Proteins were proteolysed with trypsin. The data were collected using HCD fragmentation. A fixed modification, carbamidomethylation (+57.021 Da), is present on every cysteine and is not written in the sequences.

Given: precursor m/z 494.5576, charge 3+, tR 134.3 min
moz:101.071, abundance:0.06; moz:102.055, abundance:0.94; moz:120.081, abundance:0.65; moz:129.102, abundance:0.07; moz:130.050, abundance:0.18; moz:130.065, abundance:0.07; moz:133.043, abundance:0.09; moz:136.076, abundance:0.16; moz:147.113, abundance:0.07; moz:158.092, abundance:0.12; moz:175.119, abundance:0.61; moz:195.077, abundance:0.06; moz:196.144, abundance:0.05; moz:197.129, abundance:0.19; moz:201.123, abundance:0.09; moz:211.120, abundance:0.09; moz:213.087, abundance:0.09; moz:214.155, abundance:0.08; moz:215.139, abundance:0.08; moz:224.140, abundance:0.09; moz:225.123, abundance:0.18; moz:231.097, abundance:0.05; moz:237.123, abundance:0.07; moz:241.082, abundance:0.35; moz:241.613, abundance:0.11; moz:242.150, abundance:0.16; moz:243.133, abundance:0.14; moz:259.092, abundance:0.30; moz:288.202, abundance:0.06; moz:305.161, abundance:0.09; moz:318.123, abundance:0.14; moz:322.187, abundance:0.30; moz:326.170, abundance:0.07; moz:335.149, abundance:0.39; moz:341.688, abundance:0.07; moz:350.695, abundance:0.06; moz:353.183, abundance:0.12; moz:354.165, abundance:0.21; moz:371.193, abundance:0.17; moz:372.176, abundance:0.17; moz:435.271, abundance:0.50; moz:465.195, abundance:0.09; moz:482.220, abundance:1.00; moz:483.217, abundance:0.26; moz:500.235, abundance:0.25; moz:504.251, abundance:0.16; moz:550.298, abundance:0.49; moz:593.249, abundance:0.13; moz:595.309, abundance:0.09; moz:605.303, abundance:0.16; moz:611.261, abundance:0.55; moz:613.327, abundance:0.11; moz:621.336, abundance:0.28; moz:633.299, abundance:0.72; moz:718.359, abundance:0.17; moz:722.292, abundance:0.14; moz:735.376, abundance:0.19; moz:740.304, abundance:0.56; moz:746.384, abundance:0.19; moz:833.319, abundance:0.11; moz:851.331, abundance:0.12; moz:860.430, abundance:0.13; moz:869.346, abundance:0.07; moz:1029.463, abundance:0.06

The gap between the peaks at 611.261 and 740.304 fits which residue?
The spacing comes out at 129.043. That corresponds to glutamate (E), residue mass 129.043.

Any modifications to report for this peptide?
No, none to report.

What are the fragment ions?
175.12 y1 +R, 335.15 y2 +C, 482.22 y3 +F, 241.61 y3^2, 611.26 y4 +E, 740.30 y5 +E, 869.35 y6 +E, 242.15 b2 +QL, 371.19 b3 +E, 500.24 b4 +E, 158.09 y1-NH3, 318.12 y2-NH3, 465.20 y3-NH3, 593.25 y4-H2O, 722.29 y5-H2O, 851.33 y6-H2O, 224.14 b2-H2O, 225.12 b2-NH3, 353.18 b3-H2O, 354.17 b3-NH3, 595.31 b5-H2O, 101.07 a1, 214.16 a2, 215.14 internal LE-CO, 231.10 internal EE-CO, 241.08 internal EE-H2O, 243.13 internal LE, 259.09 internal EE, 372.18 internal LEE, 102.06 immonium E, 120.08 immonium F, 133.04 immonium C(cam)

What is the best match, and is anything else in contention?
1. QLEELEEEFCR 99%

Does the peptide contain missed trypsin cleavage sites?
There are none.

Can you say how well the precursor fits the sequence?
The mass error is +0.4 ppm, as the calculated m/z is 494.5574.

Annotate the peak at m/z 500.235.
m/z: 500.235 | Ion: b4 | Description: the first 4 residues (QLEE), charge 1+

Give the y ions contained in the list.
y1, y2, y3, y4, y5 and y6.